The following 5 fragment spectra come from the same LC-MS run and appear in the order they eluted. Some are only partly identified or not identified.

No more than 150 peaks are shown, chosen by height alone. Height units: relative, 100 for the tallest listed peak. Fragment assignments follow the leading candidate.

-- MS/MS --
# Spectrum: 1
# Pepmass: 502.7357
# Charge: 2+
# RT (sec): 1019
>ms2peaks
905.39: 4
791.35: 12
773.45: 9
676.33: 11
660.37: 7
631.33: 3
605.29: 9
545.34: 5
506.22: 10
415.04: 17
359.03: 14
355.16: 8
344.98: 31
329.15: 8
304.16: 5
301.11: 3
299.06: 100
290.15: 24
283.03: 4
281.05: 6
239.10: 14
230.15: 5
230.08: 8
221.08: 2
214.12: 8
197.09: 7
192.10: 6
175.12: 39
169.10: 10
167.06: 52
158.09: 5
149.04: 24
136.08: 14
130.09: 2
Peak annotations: 175.12 (y1 +R) | 290.15 (y2 +D) | 506.22 (y4 +TN(deam)) | 605.29 (y5 +V) | 676.33 (y6 +A) | 791.35 (y7 +D) | 905.39 (y8 +N) | 214.12 (b2 +VN) | 329.15 (b3 +D) | 158.09 (y1-NH3) | 197.09 (b2-NH3) | 301.11 (NDA internal)
Putative peptide: VNDAVTN(deam)DR
Confidence in the match: 0.98
Mods: deamidation on N7
Chemical formula: C39H65N13O18

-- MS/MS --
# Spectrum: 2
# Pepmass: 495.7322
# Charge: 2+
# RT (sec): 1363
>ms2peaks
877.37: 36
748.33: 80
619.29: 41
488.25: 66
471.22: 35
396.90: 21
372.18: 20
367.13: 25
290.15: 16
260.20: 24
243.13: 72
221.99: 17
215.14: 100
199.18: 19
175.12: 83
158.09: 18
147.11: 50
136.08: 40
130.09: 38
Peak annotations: 175.12 (y1 +R) | 488.25 (y4 +PSE) | 619.29 (y5 +M) | 748.33 (y6 +E) | 877.37 (y7 +E) | 243.13 (b2 +IE) | 372.18 (b3 +E) | 158.09 (y1-NH3) | 471.22 (y4-NH3) | 215.14 (a2)
Putative peptide: IEEMPSER
Confidence in the match: 0.99
Mods: none
Chemical formula: C40H67N11O16S
Protein match: C4a anaphylatoxin (LOC100059239, A0A9L0R7H5)

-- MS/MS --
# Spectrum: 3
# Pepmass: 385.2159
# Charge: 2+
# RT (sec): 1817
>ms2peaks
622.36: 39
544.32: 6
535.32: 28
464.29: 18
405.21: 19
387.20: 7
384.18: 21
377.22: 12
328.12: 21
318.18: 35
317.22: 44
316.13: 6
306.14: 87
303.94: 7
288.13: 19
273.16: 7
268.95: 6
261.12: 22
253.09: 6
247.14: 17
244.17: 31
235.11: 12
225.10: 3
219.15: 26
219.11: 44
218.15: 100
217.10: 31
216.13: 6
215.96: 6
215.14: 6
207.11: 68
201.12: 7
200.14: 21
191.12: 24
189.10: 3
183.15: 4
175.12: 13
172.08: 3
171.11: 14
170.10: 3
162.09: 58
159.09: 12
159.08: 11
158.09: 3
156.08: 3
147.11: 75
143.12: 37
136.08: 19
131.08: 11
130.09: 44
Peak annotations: 147.11 (y1 +K) | 218.15 (y2 +A) | 317.22 (y3 +V) | 464.29 (y4 +F) | 535.32 (y5 +A) | 622.36 (y6 +S) | 235.11 (b2 +FS) | 306.14 (b3 +A) | 130.09 (y1-NH3) | 200.14 (y2-H2O) | 201.12 (y2-NH3) | 217.10 (b2-H2O) | 288.13 (b3-H2O) | 207.11 (a2) | 131.08 (SA-CO internal) | 143.12 (VA-CO internal) | 159.08 (SA internal) | 171.11 (VA internal) | 191.12 (AF-CO internal) | 219.11 (AF internal) | 219.15 (FV-CO internal) | 247.14 (FV internal) | 318.18 (AFV internal) | 405.21 (SAFV internal)
Putative peptide: FSAFVAK
Confidence in the match: 0.99
Mods: none
Chemical formula: C38H56N8O9
Protein match: Albumin (ALB, P35747)

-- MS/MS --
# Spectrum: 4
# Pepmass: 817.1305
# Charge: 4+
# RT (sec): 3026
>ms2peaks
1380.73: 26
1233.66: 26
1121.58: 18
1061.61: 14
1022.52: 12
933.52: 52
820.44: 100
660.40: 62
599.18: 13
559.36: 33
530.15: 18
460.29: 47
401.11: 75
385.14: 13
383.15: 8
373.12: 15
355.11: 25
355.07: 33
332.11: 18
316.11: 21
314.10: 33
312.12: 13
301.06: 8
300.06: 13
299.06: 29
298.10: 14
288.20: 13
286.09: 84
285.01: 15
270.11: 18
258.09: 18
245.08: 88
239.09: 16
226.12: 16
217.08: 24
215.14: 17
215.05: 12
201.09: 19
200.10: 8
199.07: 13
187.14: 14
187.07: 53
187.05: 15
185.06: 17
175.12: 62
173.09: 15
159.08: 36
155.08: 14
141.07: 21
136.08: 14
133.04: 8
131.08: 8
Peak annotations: 175.12 (y1 +R) | 288.20 (y2 +L) | 460.29 (y4 +AT) | 559.36 (y5 +V) | 660.40 (y6 +T) | 820.44 (y7 +C(cam)) | 933.52 (y8 +L) | 1061.61 (y9 +K) | 1233.66 (y11 +GD) | 1380.73 (y12 +F) | 215.05 (b2 +C(pyrocam)A) | 286.09 (b3 +A) | 401.11 (b4 +D) | 530.15 (b5 +E) | 599.18 (b6-H2O) | 187.05 (a2) | 258.09 (a3) | 373.12 (a4) | 131.08 (SA-CO internal) | 141.07 (SA-H2O internal) | 155.08 (AT-H2O internal) | 159.08 (SA internal) | 173.09 (AT internal) | 187.07 (AD internal) | 187.14 (TL-CO internal) | 199.07 (ES-H2O internal) | 201.09 (AE internal) | 215.14 (TL internal) | 217.08 (ES internal) | 245.08 (DE internal) | 298.10 (ADE-H2O internal) | 314.10 (DES-H2O internal) | 316.11 (ADE internal) | 332.11 (DES internal) | 133.04 (imm. C(cam))
Putative peptide: C(pyrocam)AADESAENC(cam)DKSLHTLFGDKLC(cam)TVATLR
Confidence in the match: 0.75

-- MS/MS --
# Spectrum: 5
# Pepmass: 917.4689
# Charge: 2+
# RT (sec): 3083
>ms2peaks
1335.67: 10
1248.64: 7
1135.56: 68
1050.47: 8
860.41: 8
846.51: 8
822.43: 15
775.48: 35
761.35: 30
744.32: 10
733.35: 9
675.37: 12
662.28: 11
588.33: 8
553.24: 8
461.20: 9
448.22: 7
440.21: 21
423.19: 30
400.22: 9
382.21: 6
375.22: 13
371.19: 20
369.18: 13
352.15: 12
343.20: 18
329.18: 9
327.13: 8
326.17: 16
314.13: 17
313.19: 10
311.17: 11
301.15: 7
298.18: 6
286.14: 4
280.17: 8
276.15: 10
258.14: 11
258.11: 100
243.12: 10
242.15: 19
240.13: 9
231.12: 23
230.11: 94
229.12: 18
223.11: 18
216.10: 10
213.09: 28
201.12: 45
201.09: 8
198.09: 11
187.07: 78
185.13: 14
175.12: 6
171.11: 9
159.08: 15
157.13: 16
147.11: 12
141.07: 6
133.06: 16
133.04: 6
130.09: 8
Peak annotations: 147.11 (y1 +K) | 276.15 (y2 +E) | 375.22 (y3 +V) | 588.33 (y5 +NV) | 675.37 (y6 +S) | 822.43 (y7 +F) | 1135.56 (y10 +PTD) | 1248.64 (y11 +L) | 1335.67 (y12 +S) | 187.07 (b2 +GE) | 258.11 (b3 +A) | 371.19 (b4 +L) | 130.09 (y1-NH3) | 258.14 (y2-H2O) | 159.08 (a2) | 230.11 (a3) | 343.20 (a4) | 157.13 (AL-CO internal) | 185.13 (AL internal) | 198.09 (QS-H2O internal) | 201.09 (EA internal) | 201.12 (SL internal) | 216.10 (QS internal) | 229.12 (VE internal) | 242.15 (LQ internal) | 280.17 (SLP-H2O internal) | 298.18 (SLP internal) | 301.15 (SNV internal) | 311.17 (LQS-H2O internal) | 313.19 (ALQ internal) | 314.13 (PTD internal) | 329.18 (LQS internal) | 400.22 (ALQS internal) | 448.22 (FSNV internal) | 461.20 (PTDF internal) | 662.28 (PTDFSN internal) | 231.12 (a3 iso1)
Putative peptide: GEALQSLPTDFSNVVEK
Confidence in the match: 0.99
Mods: none
Chemical formula: C80H128N20O29
Protein match: Afamin (AFM, F7B3I5)

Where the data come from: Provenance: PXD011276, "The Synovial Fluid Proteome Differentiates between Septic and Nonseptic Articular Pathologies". The sample was sourced from Equus caballus. The sample: material: synovial fluid; health: osteochondrosis; extract: ProteoMiner low-abundance protein enrichment, on-bead tryptic digest. Protease: trypsin. The mass spectrometer was Q Exactive.